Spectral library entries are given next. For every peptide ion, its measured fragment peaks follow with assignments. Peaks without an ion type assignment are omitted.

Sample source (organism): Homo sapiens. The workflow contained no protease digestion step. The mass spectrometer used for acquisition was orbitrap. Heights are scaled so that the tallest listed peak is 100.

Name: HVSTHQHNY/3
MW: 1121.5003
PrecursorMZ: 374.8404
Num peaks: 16
84.045 5 immonium Q-NH3
101.071 5 immonium Q
110.071 100 immonium H
136.075 79 immonium Y
182.081 9 y1
209.139 28 a2
237.134 24 b2
266.124 6 internal-HQ
279.096 4 y2-NH3
345.669 6 b6^2
407.200 4 b4-H2O
454.204 5 internal-STHQ
690.331 17 b6
799.396 20 a7
827.382 10 b7
1122.501 20 precursor
ID confidence: 99%

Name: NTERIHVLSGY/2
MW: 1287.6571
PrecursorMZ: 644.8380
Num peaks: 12
102.055 9 immonium E
110.071 13 immonium H
136.076 42 immonium Y
182.081 27 y1
239.102 7 y2
326.134 8 y3
501.239 7 b4
723.387 29 a6
751.384 100 b6
822.452 28 a7
850.446 48 b7
963.531 11 b8
ID confidence: 99%